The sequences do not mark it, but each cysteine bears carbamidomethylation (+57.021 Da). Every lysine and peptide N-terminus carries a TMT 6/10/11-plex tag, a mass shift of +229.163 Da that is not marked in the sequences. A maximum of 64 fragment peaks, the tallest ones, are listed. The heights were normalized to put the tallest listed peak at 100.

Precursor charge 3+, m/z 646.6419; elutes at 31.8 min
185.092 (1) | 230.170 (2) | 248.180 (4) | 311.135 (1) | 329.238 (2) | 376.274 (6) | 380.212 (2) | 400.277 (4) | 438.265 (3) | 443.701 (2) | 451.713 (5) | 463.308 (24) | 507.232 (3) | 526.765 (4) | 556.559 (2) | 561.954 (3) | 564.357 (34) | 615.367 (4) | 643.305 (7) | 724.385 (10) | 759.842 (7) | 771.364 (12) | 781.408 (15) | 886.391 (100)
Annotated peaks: 376.274: y1, 463.308: y2, 564.357: y3, 724.385: y4, 781.408: y5, 526.765: y8^2+, 329.238: b1, 400.277: b2, 643.305: b3, 771.364: b4, 886.391: b5, 185.092: internal PS, 230.170: cleaved tag
Best match: VAY(+79.97)QDPSSGCTSK [very strong, 99%]
Explained intensity: 86%; Backbone bonds with an ion: 10 of 12; Species: Homo sapiens; Precursor neutral mass: 1936.904 Da

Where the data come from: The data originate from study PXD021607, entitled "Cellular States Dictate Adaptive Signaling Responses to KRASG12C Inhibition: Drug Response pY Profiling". The sample originates from Homo sapiens. Recorded for this sample: material: KRAS G12C lung cancer cell lines; genotype: KRAS G12C; extract: phosphotyrosine peptide enrichment (anti-pY-1000 and IMAC). The digest was prepared with trypsin. Analysis was carried out on Q Exactive.